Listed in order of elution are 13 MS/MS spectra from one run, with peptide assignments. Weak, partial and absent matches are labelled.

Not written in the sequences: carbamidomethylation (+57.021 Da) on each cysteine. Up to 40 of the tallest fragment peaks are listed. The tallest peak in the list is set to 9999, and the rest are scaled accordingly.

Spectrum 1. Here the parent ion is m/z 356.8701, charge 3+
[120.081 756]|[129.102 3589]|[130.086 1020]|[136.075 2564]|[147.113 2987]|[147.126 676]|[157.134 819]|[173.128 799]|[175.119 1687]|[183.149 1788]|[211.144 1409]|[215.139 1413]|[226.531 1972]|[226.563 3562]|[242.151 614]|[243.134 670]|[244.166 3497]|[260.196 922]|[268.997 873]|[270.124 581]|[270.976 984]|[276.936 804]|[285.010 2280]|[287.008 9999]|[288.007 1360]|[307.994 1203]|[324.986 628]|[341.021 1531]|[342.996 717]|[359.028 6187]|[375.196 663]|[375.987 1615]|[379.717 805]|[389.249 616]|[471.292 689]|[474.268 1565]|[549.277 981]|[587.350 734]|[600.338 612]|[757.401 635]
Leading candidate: unassigned

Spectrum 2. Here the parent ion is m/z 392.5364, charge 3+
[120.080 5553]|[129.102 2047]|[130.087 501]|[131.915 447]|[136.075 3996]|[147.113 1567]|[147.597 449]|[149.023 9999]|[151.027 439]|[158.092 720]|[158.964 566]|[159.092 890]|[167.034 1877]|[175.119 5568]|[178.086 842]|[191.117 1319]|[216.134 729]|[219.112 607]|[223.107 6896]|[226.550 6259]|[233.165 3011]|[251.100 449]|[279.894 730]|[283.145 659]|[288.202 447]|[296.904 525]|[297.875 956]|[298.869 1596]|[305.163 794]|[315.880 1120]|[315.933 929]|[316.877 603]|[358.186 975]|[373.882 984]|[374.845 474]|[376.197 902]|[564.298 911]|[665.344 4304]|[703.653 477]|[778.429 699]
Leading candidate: SYFITSSKDK - highly likely, 90%
Calculated mass: 1174.5870 Da
Marked peaks: a2 = 223.107; imm. F = 120.080; y6 = 665.344; imm. Y = 136.075; y1-H2O = 129.102; y1 = 147.113; y5 = 564.298; y7 = 778.429; y1-NH3 = 130.087; b2 = 251.100

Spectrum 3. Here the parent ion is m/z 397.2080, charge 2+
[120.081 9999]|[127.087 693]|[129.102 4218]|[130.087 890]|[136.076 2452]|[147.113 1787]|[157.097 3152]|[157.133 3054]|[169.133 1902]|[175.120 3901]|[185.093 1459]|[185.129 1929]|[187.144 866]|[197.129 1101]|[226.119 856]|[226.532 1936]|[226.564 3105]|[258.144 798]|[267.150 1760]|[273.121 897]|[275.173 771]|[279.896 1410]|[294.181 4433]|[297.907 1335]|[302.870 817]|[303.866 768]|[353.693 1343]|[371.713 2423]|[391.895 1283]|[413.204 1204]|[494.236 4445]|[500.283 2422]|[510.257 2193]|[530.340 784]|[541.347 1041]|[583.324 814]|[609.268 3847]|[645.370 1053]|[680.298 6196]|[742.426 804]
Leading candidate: SPVTDFK - highly likely, 85%
Calculated mass: 792.4018 Da
Protein match: Creatinase/aminopeptidase (FOMPIDRAFT_1025722, S8DQN6)
Marked peaks: imm. F = 120.081; y2 = 294.181; y1-H2O = 129.102; a2 = 157.097; y4 = 510.257; y1 = 147.113; b2 = 185.093; y6²⁺ = 353.693; int PVTD = 413.204; y1-NH3 = 130.087

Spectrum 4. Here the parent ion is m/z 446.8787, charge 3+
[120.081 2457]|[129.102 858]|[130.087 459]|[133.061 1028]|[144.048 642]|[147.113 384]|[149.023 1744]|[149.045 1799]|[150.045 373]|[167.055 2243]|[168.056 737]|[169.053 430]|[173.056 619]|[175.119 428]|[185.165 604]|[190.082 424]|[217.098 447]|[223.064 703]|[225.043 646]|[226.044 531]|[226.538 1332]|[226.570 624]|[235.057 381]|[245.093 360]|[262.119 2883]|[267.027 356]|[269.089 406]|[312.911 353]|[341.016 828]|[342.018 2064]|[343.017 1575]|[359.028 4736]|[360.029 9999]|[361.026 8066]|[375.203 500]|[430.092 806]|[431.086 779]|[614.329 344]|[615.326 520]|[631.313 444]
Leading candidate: no confident match

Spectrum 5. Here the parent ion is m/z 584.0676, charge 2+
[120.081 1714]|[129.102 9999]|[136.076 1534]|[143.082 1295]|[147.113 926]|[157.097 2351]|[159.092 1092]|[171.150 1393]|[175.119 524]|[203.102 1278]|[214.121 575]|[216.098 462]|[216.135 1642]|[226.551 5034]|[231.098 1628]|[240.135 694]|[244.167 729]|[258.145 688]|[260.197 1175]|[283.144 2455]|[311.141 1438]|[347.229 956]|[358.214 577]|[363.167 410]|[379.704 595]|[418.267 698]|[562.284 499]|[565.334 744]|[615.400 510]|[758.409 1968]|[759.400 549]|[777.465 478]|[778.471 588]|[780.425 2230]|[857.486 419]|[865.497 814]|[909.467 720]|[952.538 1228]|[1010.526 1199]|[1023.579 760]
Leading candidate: no peptide assigned
Several fragments fit a peptide of similar m/z: GVTESQFASKL (2+, m/z 583.81): b2 = 157.097; b3 = 258.145; y2 = 260.197; y3 = 347.229; y4 = 418.267; y5 = 565.334; y7 = 780.425; y8 = 909.467

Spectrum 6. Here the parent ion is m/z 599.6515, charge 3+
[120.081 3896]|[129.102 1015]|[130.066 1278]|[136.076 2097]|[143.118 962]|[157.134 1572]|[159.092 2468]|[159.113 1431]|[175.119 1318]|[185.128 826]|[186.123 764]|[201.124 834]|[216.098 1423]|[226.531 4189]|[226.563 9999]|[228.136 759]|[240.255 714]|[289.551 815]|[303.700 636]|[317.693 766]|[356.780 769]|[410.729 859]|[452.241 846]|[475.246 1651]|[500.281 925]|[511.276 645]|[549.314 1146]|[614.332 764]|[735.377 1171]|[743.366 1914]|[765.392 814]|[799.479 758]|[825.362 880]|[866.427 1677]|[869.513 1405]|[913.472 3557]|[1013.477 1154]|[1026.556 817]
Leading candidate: RGLGLHEGEIADIFNR - highly likely, 90%
Calculated mass: 1795.9329 Da
Protein match: 6-phosphogluconate dehydrogenase, decarboxylating (FOMPIDRAFT_1021897, S8G1G7)
Marked peaks: imm. F = 120.081; b9²⁺ = 475.246; y1 = 175.119; y6 = 735.377; y4 = 549.314; b8²⁺ = 410.729; b6²⁺ = 317.693
Probably co-isolated: ATLGIENPLDR (2+, m/z 599.82): y4 = 500.281; y6 = 743.366; y8 = 913.472; y9 = 1026.556

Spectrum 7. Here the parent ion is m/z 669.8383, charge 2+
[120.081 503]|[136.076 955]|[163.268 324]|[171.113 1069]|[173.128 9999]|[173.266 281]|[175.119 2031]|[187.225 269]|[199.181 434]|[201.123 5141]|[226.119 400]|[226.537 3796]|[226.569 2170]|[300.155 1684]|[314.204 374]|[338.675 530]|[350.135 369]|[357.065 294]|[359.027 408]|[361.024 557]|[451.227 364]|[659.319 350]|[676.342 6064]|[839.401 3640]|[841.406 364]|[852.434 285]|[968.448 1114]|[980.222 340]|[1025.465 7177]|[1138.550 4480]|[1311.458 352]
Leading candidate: LSLFSTEEWAR - less likely, 35%
Marked peaks: a2 = 173.128; y8 = 1025.465; b2 = 201.123; y9 = 1138.550; y1 = 175.119; imm. F = 120.081; b3 = 314.204

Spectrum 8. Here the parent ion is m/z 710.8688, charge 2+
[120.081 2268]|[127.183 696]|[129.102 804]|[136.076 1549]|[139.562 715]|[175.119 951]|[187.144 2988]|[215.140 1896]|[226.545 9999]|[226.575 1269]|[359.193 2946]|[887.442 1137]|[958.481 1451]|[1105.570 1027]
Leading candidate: TLTFALSDGGVPDK - highly likely, 90%
Calculated mass: 1419.7246 Da
Protein match: Alanine--tRNA ligase (ALA1, S8E422)
Marked peaks: a2 = 187.144; y3 = 359.193; imm. F = 120.081; b2 = 215.140; y10 = 958.481; y9 = 887.442; y11 = 1105.570; y1-H2O = 129.102

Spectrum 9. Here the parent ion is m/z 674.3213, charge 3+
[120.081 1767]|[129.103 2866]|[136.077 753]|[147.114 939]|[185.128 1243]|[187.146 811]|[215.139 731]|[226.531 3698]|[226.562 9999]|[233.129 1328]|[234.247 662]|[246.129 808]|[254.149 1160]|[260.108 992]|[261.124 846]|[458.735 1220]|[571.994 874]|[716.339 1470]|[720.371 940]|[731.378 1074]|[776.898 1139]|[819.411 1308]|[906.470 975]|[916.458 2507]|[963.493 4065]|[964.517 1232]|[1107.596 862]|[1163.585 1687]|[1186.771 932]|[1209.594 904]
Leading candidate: GGKPASMSPYEPGSSFFFK - about even, 60%
Marked peaks: y1-H2O = 129.103; y8 = 916.458; imm. F = 120.081; b8 = 716.339; y7 = 819.411; y8²⁺ = 458.735; y1 = 147.114; imm. Y = 136.077

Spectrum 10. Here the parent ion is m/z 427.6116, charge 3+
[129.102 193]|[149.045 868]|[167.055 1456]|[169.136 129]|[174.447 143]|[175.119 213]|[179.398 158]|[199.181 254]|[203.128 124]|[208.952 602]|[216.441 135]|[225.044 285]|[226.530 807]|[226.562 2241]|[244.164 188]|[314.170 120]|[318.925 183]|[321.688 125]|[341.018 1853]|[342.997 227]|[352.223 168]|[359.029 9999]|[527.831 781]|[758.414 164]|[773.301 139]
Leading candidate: no reliable match

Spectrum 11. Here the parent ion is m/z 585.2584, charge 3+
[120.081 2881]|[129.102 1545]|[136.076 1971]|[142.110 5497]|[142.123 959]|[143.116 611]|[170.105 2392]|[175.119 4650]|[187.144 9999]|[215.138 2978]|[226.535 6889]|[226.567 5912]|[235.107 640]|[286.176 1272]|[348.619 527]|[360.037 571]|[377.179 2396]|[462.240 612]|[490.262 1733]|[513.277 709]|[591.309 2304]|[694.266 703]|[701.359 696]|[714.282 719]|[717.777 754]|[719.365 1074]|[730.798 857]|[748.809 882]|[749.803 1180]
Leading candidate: none found

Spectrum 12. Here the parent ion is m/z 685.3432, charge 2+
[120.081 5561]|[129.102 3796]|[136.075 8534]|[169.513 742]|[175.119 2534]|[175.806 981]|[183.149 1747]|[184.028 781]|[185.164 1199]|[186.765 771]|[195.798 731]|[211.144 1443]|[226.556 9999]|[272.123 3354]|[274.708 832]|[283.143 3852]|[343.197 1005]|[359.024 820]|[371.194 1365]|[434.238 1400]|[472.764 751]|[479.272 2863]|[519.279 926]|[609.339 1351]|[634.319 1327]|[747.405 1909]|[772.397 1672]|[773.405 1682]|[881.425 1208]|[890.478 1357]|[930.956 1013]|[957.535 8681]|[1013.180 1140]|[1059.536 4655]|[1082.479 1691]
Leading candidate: FYSSLYSSFLR - highly likely, 85%
Calculated mass: 1368.6714 Da
Protein match: Protein DOM34 homolog (FOMPIDRAFT_1115471, S8G023)
Marked peaks: imm. Y = 136.075; imm. F = 120.081; y9 = 1059.536; a2 = 283.143; y1 = 175.119; b9 = 1082.479; y6 iso1 = 773.405; y6 = 772.397; y7-H2O²⁺ = 434.238; y5 = 609.339

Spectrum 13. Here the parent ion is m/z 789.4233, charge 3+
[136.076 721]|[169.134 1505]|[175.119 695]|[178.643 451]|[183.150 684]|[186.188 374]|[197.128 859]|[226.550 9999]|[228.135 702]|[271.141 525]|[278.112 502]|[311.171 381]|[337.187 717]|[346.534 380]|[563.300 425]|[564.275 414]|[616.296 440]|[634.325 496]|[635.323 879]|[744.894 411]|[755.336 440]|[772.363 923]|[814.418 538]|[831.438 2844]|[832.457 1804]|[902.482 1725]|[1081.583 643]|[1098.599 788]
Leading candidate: unassigned

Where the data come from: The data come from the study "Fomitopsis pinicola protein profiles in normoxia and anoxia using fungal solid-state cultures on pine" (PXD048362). Taxon: Fomitopsis pinicola. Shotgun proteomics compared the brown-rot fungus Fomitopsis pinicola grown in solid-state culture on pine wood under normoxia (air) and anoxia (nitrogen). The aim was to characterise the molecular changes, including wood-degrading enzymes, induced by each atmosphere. Protein cleavage by trypsin. Source instrument: Orbitrap Exploris 480.